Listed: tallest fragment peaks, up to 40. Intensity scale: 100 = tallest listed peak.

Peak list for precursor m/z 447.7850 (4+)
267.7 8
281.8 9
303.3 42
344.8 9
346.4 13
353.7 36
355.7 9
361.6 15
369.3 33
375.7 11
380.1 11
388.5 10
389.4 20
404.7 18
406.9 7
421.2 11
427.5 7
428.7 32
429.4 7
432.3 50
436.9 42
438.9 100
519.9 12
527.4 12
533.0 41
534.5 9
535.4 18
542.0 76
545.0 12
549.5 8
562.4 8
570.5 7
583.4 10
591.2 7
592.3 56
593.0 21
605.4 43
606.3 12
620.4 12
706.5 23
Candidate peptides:
1. [TMTpro]-MVATTK[TMTpro]PK[TMTpro], strong
Mass error: -2.9 ppm; Matched intensity: 10%; Bond coverage: 3 of 7; Species: Homo sapiens; Precursor neutral mass: 1787.111 Da; Order taken from the database: M1-V2, K6-K8
Peak annotations: b5(2+) at 404.7, b2 at 535.4, y5(2+) at 592.3

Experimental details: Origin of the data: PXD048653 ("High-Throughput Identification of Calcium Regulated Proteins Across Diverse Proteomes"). Organism of origin: Homo sapiens. Experimental condition: strain: HEK293T; material: cell lysate, soluble fraction after heating; treatment: thermal gradient 42-62 °C (PISA); fraction: 3. Proteins were proteolysed with trypsin. The peptide ions were fragmented by CID; the mass spectrometer was Orbitrap Eclipse. Fragment tolerance: 0.5 m/z.